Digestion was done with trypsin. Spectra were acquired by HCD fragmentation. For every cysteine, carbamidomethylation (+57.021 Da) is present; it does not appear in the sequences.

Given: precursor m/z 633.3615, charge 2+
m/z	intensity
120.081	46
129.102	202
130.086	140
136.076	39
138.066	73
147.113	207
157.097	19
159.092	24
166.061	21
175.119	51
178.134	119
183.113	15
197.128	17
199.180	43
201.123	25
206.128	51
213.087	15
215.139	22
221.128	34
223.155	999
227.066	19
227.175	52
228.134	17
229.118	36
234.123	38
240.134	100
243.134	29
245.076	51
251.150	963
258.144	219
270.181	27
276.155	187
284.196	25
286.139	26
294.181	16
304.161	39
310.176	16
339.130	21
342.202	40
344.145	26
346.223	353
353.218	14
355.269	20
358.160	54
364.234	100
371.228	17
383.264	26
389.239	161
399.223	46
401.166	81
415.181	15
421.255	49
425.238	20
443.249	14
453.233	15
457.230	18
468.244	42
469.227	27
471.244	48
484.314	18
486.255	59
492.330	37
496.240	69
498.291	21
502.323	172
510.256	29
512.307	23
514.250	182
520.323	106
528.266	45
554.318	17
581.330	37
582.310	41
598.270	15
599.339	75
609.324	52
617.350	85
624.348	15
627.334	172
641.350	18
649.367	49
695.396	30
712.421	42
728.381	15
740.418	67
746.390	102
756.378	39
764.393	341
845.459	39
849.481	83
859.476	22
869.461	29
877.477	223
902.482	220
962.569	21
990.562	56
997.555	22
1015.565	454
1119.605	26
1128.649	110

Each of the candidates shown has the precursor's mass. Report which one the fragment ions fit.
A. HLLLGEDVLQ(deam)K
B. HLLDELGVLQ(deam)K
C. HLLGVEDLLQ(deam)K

Candidate C: HLLGVEDLLQ(deam)K.

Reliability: 0.99
What each peak is: 147.113 -> y1, 276.155 -> y2, 389.239 -> y3, 502.323 -> y4, 617.350 -> y5, 746.390 -> y6, 845.459 -> y7, 902.482 -> y8, 1015.565 -> y9, 1128.649 -> y10, 251.150 -> b2, 364.234 -> b3, 421.255 -> b4, 520.323 -> b5, 649.367 -> b6, 764.393 -> b7, 877.477 -> b8, 990.562 -> b9, 1119.605 -> b10, 129.102 -> y1-H2O, 130.086 -> y1-NH3, 258.144 -> y2-H2O, 371.228 -> y3-H2O, 484.314 -> y4-H2O, 599.339 -> y5-H2O, 728.381 -> y6-H2O, 997.555 -> y9-H2O, 346.223 -> b3-H2O, 223.155 -> a2, 492.330 -> a5, 849.481 -> a8, 962.569 -> a9, 624.348 -> parent-H2O++, 157.097 -> internal GV, 199.180 -> internal LL-CO, 201.123 -> internal VE-CO, 215.139 -> internal LQ(deam)-CO, 227.066 -> internal ED-H2O, 227.175 -> internal LL, 229.118 -> internal VE, 243.134 -> internal LQ(deam), 245.076 -> internal ED, 270.181 -> internal LGV, 284.196 -> internal LLG, 286.139 -> internal GVE, 342.202 -> internal DLL, 344.145 -> internal VED, 358.160 -> internal EDL, 383.264 -> internal LLGV, 399.223 -> internal LGVE, 401.166 -> internal GVED, 457.230 -> internal VEDL, 471.244 -> internal EDLL